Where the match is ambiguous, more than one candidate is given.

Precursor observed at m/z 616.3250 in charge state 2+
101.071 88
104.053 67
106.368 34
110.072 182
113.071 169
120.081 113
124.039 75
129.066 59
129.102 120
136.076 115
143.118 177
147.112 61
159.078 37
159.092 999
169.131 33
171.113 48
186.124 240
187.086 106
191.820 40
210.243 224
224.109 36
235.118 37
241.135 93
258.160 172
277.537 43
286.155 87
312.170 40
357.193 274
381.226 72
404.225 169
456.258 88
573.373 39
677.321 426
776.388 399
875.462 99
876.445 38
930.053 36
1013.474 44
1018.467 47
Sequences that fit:
* GIWVVGTDASAR - 0.90
Modifications: none
Chemical formula: C54H86N16O17
Precursor mass error: -0.2 ppm
Matched intensity: 56%
Bond coverage: 5 of 11
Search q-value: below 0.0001
From protein: Putative TrmH family tRNA/rRNA methyltransferase YacO (yacO, Q06753)
Protein's organism: Bacillus subtilis
Precursor neutral mass: 1230.635 Da
Order not fixed by the main ion series: G1-I2, G6-D8, A9-R12
Matched peaks: 143.12 a(2); 159.09 imm(W); 171.11 b(2); 258.16 int(WV-28); 286.16 int(WV); 357.19 b(3); 404.23 y(4); 456.26 b(4); 677.32 y(7); 776.39 y(8); 875.46 y(9)

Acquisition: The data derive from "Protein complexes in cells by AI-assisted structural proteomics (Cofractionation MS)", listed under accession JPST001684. The sample was obtained from Bacillus subtilis subsp. subtilis str. 168. Conditions of this sample: strain: 168. Enzyme used for proteolysis: trypsin. The instrument was Q Exactive.